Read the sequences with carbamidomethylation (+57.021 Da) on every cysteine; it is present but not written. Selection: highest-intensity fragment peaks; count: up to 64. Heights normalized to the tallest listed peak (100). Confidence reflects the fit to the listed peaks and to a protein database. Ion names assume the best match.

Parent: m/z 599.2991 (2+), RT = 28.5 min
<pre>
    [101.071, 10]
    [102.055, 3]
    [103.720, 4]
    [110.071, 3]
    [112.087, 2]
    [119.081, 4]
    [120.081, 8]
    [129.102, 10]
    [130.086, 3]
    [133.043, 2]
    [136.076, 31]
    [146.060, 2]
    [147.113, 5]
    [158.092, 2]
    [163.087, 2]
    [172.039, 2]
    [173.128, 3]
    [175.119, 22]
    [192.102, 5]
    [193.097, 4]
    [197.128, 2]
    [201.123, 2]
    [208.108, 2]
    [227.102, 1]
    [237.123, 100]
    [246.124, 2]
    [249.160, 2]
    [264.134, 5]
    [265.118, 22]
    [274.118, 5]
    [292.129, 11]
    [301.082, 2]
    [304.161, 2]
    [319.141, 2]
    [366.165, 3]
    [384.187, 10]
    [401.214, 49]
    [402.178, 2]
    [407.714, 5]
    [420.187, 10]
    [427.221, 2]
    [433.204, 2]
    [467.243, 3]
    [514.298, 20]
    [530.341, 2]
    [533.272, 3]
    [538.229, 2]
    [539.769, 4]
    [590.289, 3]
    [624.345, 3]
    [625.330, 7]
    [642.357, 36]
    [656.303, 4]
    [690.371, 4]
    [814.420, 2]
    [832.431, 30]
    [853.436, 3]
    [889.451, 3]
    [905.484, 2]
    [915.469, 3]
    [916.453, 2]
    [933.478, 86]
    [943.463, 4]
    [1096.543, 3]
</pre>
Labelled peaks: y1 at 175.12, y2 at 304.16, y3 at 401.21, y4 at 514.30, y5 at 642.36, y6 at 832.43, y7 at 933.48, y7²⁺ at 467.24, y8 at 1096.54, b2 at 265.12, b3 at 366.17, y1-NH3 at 158.09, y3-NH3 at 384.19, y5-H2O at 624.35, y5-NH3 at 625.33, y6-H2O at 814.42, y6-H2O²⁺ at 407.71, y7-H2O at 915.47, y7-NH3 at 916.45, y8-H2O²⁺ at 539.77, b4-H2O at 538.23, a2 at 237.12, p-H2O²⁺ at 590.29, PE internal at 227.10, TW[Trp->Kynurenin]-CO internal at 264.13, TW[Trp->Kynurenin]-H2O internal at 274.12, TW[Trp->Kynurenin] internal at 292.13, W[Trp->Kynurenin]Q internal at 319.14, TW[Trp->Kynurenin]Q-H2O internal at 402.18, TW[Trp->Kynurenin]Q internal at 420.19, TW[Trp->Kynurenin]QI internal at 533.27, imm Q at 101.07, imm E at 102.06, imm R-NH3 at 112.09, imm Y at 136.08
Sequence: TYTW[Trp->Kynurenin]QIPER
P(correct): 90%
Calculated mass: 1196.5826 Da | Matched intensity: 84% | Bond coverage: 8 of 8 | Precursor neutral mass: 1196.584 Da

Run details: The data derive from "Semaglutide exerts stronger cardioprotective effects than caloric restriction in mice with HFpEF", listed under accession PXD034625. Source species: Mus musculus. The sample: material: blood plasma. The proteins underwent trypsin digestion. MS/MS fragmentation: HCD.